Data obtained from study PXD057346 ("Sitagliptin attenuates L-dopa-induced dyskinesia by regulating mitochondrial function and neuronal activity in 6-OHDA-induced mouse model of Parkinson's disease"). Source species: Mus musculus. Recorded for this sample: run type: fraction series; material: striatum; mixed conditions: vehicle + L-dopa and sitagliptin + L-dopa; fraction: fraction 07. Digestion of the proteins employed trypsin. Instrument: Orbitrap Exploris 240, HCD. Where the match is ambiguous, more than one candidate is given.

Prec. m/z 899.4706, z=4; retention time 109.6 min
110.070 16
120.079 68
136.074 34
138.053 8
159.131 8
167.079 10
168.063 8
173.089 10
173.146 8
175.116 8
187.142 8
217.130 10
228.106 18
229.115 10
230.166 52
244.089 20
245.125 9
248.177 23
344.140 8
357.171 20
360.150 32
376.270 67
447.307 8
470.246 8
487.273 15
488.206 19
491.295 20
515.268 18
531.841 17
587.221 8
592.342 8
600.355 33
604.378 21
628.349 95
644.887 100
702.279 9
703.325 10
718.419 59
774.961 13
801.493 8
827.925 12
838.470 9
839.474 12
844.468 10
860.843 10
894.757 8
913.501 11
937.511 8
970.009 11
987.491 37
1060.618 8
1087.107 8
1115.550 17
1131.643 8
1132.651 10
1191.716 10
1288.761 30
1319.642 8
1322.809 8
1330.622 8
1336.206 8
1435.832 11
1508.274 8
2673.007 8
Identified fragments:
| m/z | ion |
|---|---|
| 120.079 | Imm-F |
| 217.130 | internal PF-28 |
| 229.115 | internal ID |
| 230.166 | whole tag |
| 244.089 | internal DQ |
| 245.125 | internal PF |
| 344.140 | internal IDD |
| 357.171 | internal LNE |
| 360.150 | internal PFD |
| 376.270 | y1 |
| 487.273 | a4 |
| 488.206 | internal PFDQ |
| 491.295 | y2 |
| 515.268 | b4 |
| 531.841 | y5^2 |
| 600.355 | a5 |
| 604.378 | y3 |
| 628.349 | b5 |
| 644.887 | y7^2 |
| 718.419 | y8^2 |
| 774.961 | y9^2 |
| 839.474 | y10^2 |
| 913.501 | internal PETK[+229.1629]LD |
| 987.491 | b8 |
| 1115.550 | b9 |
| 1191.716 | y6 |
| 1288.761 | y7 |
| 1435.832 | y8 |
Leading candidate: MRNIIPFDQMTIDDLNEIFPETK[+229.1629]LDK[+229.1629] (0.90)
Elemental formula: C155[13C]8H262N36[15N]2O48S2; Theoretical neutral mass: 3593.8879 Da; Share of listed intensity explained: 69%; Bonds covered: 13 of 25; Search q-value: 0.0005; Source protein: ATP synthase peripheral stalk subunit d, mitochondrial (Atp5pd, Q9DCX2); Residues: 122-147; Observed mass: 3593.853 Da; Residues whose order the peaks leave open: M1-I4, P6-D8, M10-N16, T22-K23